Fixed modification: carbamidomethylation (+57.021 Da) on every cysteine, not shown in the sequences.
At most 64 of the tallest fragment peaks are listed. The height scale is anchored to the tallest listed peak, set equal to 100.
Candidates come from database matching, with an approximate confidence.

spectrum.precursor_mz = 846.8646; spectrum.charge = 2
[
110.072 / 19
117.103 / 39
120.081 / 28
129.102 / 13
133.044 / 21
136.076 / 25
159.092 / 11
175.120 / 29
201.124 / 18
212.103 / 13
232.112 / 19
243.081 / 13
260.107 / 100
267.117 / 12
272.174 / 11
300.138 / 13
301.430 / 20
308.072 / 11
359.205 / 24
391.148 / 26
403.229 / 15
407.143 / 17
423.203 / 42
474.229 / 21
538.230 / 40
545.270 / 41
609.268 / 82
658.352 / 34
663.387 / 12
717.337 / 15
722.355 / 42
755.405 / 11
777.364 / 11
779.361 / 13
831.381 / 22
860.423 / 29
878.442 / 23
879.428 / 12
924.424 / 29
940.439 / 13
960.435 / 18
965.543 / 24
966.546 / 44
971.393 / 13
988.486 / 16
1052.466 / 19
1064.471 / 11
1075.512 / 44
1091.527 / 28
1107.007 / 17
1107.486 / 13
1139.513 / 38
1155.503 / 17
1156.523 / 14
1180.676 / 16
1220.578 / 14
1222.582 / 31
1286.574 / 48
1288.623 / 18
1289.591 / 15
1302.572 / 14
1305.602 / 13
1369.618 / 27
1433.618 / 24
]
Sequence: VCMFSQW[+31.9898]IADTM[+15.9949]R - high
Molecular formula: C71H109N19O23S3; Calculated monoisotopic mass: 1691.7106 Da; Intensity explained: 43%; Backbone bonds with an ion: 7 of 12; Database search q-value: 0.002; Precursor neutral mass: 1691.715 Da
Assignments:
- y1, 175.120
- y3, 423.203
- y4, 538.230
- y5, 609.268
- y6, 722.355
- y10, 1302.572
- y11, 1433.618
- b2, 260.107
- b3, 391.148
- b7, 971.393
- b9, 1155.503
- y3-CH4SO, 359.205
- y4-CH4SO, 474.229
- y5-CH4SO, 545.270
- y6-CH4SO, 658.352
- y11-CH4SO, 1369.618
- a2, 232.112
- Imm-F, 120.081
- Imm-C(cam), 133.044
- Imm-W, 159.092

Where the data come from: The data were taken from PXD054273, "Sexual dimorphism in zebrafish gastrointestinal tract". Derived from Danio rerio. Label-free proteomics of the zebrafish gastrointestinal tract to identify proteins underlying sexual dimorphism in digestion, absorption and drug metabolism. The sample: material: gastrointestinal tract. Digestion: trypsin. The measurements used Q Exactive HF as the mass spectrometer and HCD for fragmentation.